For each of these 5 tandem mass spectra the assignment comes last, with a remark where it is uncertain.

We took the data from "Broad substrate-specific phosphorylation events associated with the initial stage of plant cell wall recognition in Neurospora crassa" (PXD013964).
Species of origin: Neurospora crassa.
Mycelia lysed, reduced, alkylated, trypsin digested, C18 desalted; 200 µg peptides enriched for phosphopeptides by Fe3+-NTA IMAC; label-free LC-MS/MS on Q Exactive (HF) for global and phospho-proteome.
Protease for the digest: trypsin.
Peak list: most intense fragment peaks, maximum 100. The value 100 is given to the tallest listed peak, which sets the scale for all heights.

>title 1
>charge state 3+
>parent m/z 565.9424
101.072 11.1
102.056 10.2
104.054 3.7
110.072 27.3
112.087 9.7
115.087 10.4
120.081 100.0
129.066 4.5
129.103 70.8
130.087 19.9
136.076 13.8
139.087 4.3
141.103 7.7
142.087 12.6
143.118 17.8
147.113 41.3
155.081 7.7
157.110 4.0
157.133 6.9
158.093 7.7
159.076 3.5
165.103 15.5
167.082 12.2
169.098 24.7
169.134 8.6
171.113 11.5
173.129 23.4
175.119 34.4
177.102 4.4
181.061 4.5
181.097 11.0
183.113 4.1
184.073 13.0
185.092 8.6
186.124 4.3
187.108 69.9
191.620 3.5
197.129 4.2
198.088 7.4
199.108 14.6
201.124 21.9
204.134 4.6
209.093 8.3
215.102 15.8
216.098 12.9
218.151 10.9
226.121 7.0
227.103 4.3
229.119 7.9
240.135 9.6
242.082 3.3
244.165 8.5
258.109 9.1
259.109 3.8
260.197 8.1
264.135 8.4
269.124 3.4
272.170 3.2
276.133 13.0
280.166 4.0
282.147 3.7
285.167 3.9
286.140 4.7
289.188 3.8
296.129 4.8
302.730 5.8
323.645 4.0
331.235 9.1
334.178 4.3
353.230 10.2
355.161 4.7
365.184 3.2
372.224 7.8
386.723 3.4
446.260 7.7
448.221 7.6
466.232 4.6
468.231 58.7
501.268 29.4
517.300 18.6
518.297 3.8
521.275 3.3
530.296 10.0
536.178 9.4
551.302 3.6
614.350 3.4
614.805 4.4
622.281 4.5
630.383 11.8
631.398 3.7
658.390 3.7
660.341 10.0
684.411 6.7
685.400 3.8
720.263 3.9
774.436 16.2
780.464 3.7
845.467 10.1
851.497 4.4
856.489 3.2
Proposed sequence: SST[Phospho]PTPSIAGSLADALK
ID confidence: 40%
Could also be: SSTPT[Phospho]PSIAGSLADALK (confidence 15%); SS[Phospho]TPTPSIAGSLADALK (confidence 15%); S[Phospho]STPTPSIAGSLADALK (confidence 10%); anything else (confidence 20%)
Measured neutral mass: 1694.805 Da
Annotation, taking the likeliest candidate:
ion	m/z
y1-H2O	129.10
y1	147.11
y1-NH3	130.09
y5	517.30
y8	774.44
y6	630.38
y9	845.47
b5-H2O	536.18
y3	331.24
b3-H3PO4	258.11
y2	260.20
y4	446.26
b4-H3PO4	355.16
b7-H2O	720.26

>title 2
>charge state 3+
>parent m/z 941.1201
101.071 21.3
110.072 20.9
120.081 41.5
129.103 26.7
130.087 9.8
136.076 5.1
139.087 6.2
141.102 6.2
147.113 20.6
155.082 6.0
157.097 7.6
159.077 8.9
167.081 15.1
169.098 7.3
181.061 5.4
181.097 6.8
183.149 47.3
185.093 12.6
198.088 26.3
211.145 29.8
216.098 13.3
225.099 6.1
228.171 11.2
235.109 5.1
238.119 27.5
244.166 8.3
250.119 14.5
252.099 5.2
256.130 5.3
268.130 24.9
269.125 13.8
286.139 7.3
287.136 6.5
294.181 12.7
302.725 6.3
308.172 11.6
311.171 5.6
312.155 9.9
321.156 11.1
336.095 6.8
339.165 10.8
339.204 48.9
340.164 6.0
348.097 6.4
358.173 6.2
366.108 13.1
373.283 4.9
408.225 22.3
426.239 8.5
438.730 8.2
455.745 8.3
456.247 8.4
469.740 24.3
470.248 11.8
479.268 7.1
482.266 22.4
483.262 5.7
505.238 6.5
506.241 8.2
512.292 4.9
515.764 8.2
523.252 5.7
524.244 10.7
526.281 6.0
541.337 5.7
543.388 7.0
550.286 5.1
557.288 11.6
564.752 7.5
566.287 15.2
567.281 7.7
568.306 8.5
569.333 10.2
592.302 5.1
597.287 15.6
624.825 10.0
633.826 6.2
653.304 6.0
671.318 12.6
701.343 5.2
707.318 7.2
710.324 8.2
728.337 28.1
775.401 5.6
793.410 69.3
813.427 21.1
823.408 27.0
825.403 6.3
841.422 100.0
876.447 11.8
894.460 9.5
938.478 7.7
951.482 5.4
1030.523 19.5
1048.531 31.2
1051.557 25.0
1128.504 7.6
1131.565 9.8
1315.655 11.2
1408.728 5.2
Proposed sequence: LGHSEFGLPIQSAAPST[Phospho]PGTPVDSTFK
ID confidence: 70%
Could also be: LGHSEFGLPIQSAAPSTPGT[Phospho]PVDSTFK (confidence 20%)
Measured neutral mass: 2820.338 Da
Annotation, taking the likeliest candidate:
ion	m/z
b8	841.42
y7	793.41
internal PIQ	339.20
internal LP-CO	183.15
Imm-F	120.08
y10	1048.53
internal LP	211.15
b7	728.34
internal APS-H2O	238.12
b8-H2O	823.41
y1-H2O	129.10
internal QS-H2O	198.09
b10	1051.56
b9^2+	469.74
y4	482.27
Imm-Q	101.07
a8	813.43
Imm-H	110.07
y1	147.11
y10-H2O	1030.52
y5	597.29
y11-H3PO4^2+	566.29
internal PS-H2O	167.08
internal QSA-H2O	269.13
internal QS	216.10
internal PST[Phospho]	366.11
y2	294.18
b6	671.32
internal PS	185.09
y8-H2O	876.45
b3	308.17
y13-H3PO4	1315.66
b5	524.24
b12-H2O^2+	624.83
internal PVD	312.16
y11-H3PO4	1131.57
y1-NH3	130.09
y8	894.46
internal SA	159.08
internal PIQSAA	568.31
y10-H2O^2+	515.76
y8-H2O^2+	438.73
b7-H2O	710.32
b5-H2O	506.24
b9	938.48
internal PGTPVD	567.28
internal PS-CO	157.10
internal AP	169.10
y13^2+	707.32
internal T[Phospho]PG	336.10
internal QSA	287.14
internal PST[Phospho]-H2O	348.10
internal AP-CO	141.10
b12^2+	633.83
internal QSAA	358.17
internal HS	225.10
y6-NH3^2+	340.16
b10^2+	526.28
internal PG	155.08
b6-H2O	653.30
y7-H2O	775.40
y9	951.48
internal APS	256.13
b14	1408.73

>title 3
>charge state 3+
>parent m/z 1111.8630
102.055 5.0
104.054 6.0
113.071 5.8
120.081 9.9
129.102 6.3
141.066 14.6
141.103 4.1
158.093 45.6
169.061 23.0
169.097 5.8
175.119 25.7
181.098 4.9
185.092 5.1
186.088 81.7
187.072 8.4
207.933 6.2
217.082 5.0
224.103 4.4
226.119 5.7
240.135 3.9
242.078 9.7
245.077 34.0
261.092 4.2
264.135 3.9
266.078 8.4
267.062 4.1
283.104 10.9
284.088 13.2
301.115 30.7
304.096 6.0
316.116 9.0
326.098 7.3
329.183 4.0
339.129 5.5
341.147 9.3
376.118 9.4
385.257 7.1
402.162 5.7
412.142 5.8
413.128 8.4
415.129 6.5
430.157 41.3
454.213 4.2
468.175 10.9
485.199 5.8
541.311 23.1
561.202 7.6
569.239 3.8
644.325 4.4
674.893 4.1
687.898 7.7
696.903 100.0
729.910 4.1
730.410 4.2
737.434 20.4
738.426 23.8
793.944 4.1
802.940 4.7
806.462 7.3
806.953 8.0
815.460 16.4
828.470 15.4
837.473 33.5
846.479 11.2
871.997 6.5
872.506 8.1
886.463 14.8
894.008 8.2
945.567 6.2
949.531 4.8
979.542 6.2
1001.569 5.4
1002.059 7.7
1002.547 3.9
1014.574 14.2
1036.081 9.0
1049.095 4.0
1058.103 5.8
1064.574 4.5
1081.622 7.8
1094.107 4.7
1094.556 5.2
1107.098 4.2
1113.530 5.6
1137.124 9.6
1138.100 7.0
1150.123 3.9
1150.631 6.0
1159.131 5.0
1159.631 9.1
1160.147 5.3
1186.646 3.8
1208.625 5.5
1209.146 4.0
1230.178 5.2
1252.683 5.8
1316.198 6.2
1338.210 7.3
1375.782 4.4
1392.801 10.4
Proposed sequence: NADEMGDSVSDLSQLPTT[Phospho]PTISTRPGPTPLR
ID confidence: 95%
Could also be: none in contention
Chemical formula: C136H226N39O54PS
Intensity explained: 63%
Measured neutral mass: 3332.567 Da
Order not shown by the fragments: N1-A2, G6-D11, L12-L15, P16-T18, P19-I21, S22-R24, P25-T28, P29-L30
Annotation:
ion	m/z
y13^2+	696.90
b2	186.09
a2	158.09
b4	430.16
internal DE	245.08
y16-H3PO4^2+	837.47
b3	301.12
y1	175.12
y14-H3PO4^2+	738.43
y10^2+	541.31
b2-NH3	169.06
y7	737.43
y16^2+	886.46
b3-NH3	284.09
b3-H2O	283.10
y13	1392.80
internal DEM	376.12
y22-H3PO4^2+ isotope	1159.63
internal ADE	316.12
b4-NH3	413.13
internal AD	187.07
y17-H3PO4^2+	894.01
y10	1081.62
y13-H2O^2+	687.90
b5	561.20
y26-H3PO4^2+	1338.21
y3	385.26
internal MGD	304.10
Imm-M	104.05
y20-H3PO4^2+	1058.10
a4	402.16
y19-H3PO4^2+	1001.57
internal DE-CO	217.08
Imm-E	102.06
y22-H3PO4^2+	1159.13
y13-NH3	1375.78
y20^2+	1107.10
internal EM	261.09
internal LSQ	329.18

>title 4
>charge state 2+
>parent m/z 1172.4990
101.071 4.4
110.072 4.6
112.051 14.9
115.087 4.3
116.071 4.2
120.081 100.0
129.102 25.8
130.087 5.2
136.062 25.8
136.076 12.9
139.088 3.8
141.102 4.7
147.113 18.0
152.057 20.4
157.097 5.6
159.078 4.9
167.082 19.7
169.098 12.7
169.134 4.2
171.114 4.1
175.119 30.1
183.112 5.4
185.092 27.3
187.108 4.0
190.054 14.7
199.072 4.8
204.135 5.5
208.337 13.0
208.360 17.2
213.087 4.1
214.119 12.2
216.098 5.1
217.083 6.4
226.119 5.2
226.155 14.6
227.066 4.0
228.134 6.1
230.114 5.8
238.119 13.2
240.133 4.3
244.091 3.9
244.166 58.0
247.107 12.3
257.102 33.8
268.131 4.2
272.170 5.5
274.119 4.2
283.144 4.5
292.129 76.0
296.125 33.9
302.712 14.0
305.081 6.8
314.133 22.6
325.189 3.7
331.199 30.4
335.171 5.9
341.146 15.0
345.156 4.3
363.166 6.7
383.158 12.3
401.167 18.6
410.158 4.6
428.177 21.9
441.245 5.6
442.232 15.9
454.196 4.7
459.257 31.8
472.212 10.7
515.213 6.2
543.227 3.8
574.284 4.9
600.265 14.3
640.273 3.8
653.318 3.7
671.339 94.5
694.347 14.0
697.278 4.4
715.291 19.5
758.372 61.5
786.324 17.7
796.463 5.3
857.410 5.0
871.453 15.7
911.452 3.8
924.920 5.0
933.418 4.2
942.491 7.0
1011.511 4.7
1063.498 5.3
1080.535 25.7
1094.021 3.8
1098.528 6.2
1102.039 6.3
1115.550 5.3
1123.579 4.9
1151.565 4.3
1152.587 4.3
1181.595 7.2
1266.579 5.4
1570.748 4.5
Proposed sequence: SGFAPSESAQDASS[Phospho]ALSPDQSPK
ID confidence: 60%
Could also be: SGFAPSESAQDAS[Phospho]SALSPDQSPK (confidence 30%)
Measured neutral mass: 2342.983 Da
Annotation, taking the likeliest candidate:
ion	m/z
Imm-F	120.08
y6	671.34
b3	292.13
y7	758.37
y2	244.17
internal PSE-H2O	296.13
y4	459.26
y3	331.20
internal PS	185.09
y1-H2O	129.10
internal PSE	314.13
internal SPDQ	428.18
internal PS-H2O	167.08
internal PSES	401.17
y1	147.11
y4-NH3	442.23
y8	871.45
internal PDQ	341.15
y2-H2O	226.16
internal PSESAQ	600.27
internal AP	169.10
y9	942.49
b4	363.17
internal SE	217.08
a4	335.17
internal PS-CO	157.10
y4-H2O	441.25
y1-NH3	130.09
internal QS	216.10
internal SA	159.08
y5	574.28
internal SE-H2O	199.07
y10-H3PO4	1011.51
internal AP-CO	141.10
y16-H3PO4	1570.75
Imm-Q	101.07
b4-H2O	345.16
b3-H2O	274.12
internal PD	213.09
internal QD	244.09

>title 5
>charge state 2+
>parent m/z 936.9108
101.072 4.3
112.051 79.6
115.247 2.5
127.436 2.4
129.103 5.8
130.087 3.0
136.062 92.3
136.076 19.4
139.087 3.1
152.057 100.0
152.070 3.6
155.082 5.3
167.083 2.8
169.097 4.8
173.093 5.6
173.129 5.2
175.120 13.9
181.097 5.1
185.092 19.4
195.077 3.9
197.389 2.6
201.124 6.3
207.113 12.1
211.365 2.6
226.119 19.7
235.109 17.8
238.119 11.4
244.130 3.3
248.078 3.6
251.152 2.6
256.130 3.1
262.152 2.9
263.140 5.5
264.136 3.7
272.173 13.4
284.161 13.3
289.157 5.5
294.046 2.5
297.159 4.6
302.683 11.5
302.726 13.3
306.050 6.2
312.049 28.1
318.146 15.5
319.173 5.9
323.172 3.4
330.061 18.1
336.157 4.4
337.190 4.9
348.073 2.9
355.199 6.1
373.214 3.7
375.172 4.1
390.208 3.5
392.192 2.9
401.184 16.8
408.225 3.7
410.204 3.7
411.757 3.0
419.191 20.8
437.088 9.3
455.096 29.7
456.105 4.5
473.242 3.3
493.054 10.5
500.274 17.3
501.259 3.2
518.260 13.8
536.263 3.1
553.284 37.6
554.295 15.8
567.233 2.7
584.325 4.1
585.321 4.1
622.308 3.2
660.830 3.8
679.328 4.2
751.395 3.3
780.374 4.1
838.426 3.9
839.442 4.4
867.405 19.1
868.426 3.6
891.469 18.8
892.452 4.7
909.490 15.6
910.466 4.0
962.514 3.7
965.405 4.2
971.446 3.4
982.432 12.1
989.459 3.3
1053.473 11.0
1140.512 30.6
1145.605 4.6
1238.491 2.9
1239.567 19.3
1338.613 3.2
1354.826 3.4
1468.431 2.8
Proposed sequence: YATTVVSADSTGS[Phospho]PHGSR
ID confidence: 98%
Could also be: none in contention
Chemical formula: C74H118N23O32P
Intensity explained: 26%
Measured neutral mass: 1871.807 Da
Order not shown by the fragments: Y1-A2, T4-V6, S7-S13, P14-H15
Annotation:
ion	m/z
y5	553.28
y12-H3PO4	1140.51
b4-H2O	419.19
Imm-Y	136.08
y13-H3PO4	1239.57
y9-H3PO4	867.41
b2	235.11
b3-H2O	318.15
y1	175.12
b5-H2O	518.26
a2	207.11
y10-H3PO4	982.43
y11-H3PO4	1053.47
y3	319.17
b3	336.16
y7-H3PO4	679.33
y8-H3PO4	780.37
y6-H3PO4	622.31
y12	1238.49
y2	262.15
y11-H2O^2+	567.23